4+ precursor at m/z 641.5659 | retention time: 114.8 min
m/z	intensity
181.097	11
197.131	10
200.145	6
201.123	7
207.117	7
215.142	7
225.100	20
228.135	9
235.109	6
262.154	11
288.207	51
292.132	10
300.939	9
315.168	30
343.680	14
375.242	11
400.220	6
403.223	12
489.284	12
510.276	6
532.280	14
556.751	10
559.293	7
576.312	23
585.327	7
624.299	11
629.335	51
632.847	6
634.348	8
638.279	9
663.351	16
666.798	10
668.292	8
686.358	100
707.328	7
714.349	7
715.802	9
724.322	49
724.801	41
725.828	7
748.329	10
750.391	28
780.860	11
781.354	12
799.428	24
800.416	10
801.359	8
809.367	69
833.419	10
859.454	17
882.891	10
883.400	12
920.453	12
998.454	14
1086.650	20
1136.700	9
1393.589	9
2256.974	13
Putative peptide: SHDFNFHINYGDLGFLGPEDLR (99%)
Modifications: none; Theoretical neutral mass: 2562.1928 Da; Backbone bonds with an ion: 14 of 21; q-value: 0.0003; Observed mass: 2562.234 Da; Order taken from the database: S1-H2, D3-I8, L21-R22
Fragment ions:
* 686.358 = y6+
* 809.367 = b14++
* 629.335 = y5+
* 288.207 = y2+
* 724.322 = b12++
* 315.168 = y5++
* 799.428 = y7+
* 225.100 = b2+
* 343.680 = y6++
* 532.280 = y4+
* 998.454 = b8+
* 883.400 = b15++ isotope
* 781.354 = b13++ isotope
* 403.223 = y3+
* 780.860 = b13++
* 882.891 = b15++
* 666.798 = b11++
* 556.751 = b9++
* 638.279 = b10++
* 228.135 = int IN
* 715.802 = b12-NH3++
* 400.220 = y7++

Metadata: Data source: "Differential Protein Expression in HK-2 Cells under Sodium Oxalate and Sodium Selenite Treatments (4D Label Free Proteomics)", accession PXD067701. Organism: Homo sapiens. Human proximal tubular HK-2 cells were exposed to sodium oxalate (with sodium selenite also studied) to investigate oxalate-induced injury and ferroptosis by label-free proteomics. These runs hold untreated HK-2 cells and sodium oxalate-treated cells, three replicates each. Sample conditions: strain: HK-2; material: cells; treatment: sodium oxalate. Digestion: trypsin. Instrument: Q Exactive (fragmentation by HCD).